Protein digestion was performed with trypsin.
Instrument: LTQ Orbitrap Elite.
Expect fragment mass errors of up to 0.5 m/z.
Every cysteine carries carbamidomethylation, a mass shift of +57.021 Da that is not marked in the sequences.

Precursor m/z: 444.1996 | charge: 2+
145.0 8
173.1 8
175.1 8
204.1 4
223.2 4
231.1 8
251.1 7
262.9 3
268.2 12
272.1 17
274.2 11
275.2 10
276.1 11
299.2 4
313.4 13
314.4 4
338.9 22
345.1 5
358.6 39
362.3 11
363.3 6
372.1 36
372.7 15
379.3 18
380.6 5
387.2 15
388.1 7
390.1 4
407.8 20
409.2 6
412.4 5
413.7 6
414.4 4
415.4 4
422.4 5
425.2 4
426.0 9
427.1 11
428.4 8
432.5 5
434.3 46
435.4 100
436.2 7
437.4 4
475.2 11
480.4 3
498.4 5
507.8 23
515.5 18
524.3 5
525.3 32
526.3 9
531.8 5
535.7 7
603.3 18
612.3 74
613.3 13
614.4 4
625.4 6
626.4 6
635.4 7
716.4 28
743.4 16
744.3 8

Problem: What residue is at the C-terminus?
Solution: Lysine [K].

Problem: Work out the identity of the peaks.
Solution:
m/z 145.0: b2
m/z 276.1: b3
m/z 362.3: y4
m/z 372.1: y7^2
m/z 435.4: prec-H2O^2
m/z 525.3: y5
m/z 612.3: y6
m/z 743.4: y7
m/z 744.3: y7 M+1

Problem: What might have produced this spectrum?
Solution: SGMSYSGAK (prob. 99%)